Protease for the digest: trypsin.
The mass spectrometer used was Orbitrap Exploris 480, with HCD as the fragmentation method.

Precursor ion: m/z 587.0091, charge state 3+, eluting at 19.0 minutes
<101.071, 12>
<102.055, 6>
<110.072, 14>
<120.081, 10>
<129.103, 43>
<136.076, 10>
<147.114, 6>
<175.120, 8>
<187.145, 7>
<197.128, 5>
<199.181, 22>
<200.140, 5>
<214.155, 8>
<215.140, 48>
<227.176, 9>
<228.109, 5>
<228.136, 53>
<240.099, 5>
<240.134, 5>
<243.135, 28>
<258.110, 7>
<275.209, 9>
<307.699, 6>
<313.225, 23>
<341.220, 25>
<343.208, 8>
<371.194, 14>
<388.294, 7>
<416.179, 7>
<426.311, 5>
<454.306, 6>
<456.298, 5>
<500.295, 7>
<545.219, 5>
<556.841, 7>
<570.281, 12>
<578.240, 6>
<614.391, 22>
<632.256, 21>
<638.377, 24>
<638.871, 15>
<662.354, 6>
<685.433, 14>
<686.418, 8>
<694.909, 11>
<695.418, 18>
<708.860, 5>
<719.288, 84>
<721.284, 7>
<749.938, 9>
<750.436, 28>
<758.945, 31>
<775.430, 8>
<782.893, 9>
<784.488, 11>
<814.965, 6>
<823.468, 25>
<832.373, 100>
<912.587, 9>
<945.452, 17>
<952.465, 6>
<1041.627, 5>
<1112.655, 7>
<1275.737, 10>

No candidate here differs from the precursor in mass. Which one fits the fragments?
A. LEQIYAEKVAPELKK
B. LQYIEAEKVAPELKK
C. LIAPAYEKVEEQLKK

It is A, LEQIYAEKVAPELKK. Count the b and y ions that match: 17 for A, 12 for B and 5 for C.

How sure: near certain, 99%
Assigned peaks: 101.071 = Q immonium, 102.055 = E immonium, 129.103 = y1-H2O, 136.076 = Y immonium, 147.114 = y1, 215.140 = a2, 243.135 = b2, 275.209 = y2, 307.699 = y5++, 371.194 = b3, 388.294 = y3, 556.841 = y10++, 614.391 = y5, 638.377 = y11++, 685.433 = y6, 694.909 = y12++, 749.938 = y13-H2O++, 750.436 = y13-NH3++, 758.945 = y13++, 784.488 = y7, 814.965 = y14-NH3++, 823.468 = y14++, 912.587 = y8, 1041.627 = y9, 1275.737 = y11